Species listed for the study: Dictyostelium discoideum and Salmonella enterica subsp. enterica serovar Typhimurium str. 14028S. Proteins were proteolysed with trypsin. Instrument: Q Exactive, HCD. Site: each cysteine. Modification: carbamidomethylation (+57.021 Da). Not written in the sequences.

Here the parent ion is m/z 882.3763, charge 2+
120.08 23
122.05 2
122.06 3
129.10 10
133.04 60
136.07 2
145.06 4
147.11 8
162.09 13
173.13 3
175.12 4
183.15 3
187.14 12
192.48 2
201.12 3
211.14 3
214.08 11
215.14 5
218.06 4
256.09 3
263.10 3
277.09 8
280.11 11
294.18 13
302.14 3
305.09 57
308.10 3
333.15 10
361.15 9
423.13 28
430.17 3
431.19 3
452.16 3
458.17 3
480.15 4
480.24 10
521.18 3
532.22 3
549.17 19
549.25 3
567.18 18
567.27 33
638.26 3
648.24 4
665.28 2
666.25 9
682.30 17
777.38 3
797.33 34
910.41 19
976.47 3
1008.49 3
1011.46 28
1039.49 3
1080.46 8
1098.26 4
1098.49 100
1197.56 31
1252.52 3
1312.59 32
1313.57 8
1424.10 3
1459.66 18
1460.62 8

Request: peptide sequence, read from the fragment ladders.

Precursor m/z 882.3763, charge 2+, neutral mass 1762.738 Da.

y ions in order from the C-terminus, measured from water plus a proton (19.018):
y1 147.11: +128.09 = K
y2 294.18: +147.07 = F
y(n) 480.24: +186.06 = possibly W, or A + D, or E + G (order not shown)
y(n) 567.27: +87.03 = S
y(n) 682.30: +115.03 = D
y(n) 797.33: +115.03 = D
y(n) 910.41: +113.08 = L/I
y(n) 1011.46: +101.05 = T
y(n) 1098.49: +87.03 = S
y(n) 1197.56: +99.07 = V
y(n) 1312.59: +115.03 = D
y(n) 1459.66: +147.07 = F
Going from the last y ion to the whole peptide (MH+): 304.09 = unidentified residues

From the N-terminus, the b series, with one proton (1.007) as its origin:
b2 145.06: +144.05 = possibly G + S (order not shown)
b3 305.09: +160.03 = C(+57.02)
b4 452.16: +147.07 = F
b5 567.18: +115.02 = D
b6 666.25: +99.07 = V

Combined: <gap 144.05>CFDVSTLDDS<gap 186.06>FK. These steps give only the mass of each gap. Mass does not tell L from I, so L stands for either.

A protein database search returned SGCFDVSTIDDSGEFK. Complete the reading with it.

- SG: calculated 144.053, observed 144.05
- GE: calculated 186.064, observed 186.06
The whole peptide comes to 1762.736 Da, against 1762.738 measured.

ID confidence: 0.99
Assigned peaks: 1098.49 = y10+, 133.04 = imm. C(cam), 305.09 = b3+, 797.33 = y7+, 567.27 = y5+, 1312.59 = y12+, 1197.56 = y11+, 423.13 = int CFD, 1011.46 = y9+, 120.08 = imm. F, 910.41 = y8+, 549.17 = b5-H2O+, 567.18 = b5+, 1459.66 = y13+, 682.30 = y6+, 294.18 = y2+, 187.14 = int TI-CO, 280.11 = int CF-CO, 480.24 = y4+, 129.10 = y1-H2O+, 666.25 = b6+, 277.09 = a3+, 147.11 = y1+, 215.14 = int TI, 218.06 = int GC, 480.15 = int GCFD, 648.24 = b6-H2O+, 145.06 = b2+, 263.10 = int FD, 638.26 = a6+, 452.16 = b4+, 308.10 = int CF, 302.14 = int DVS, 665.28 = y6-NH3+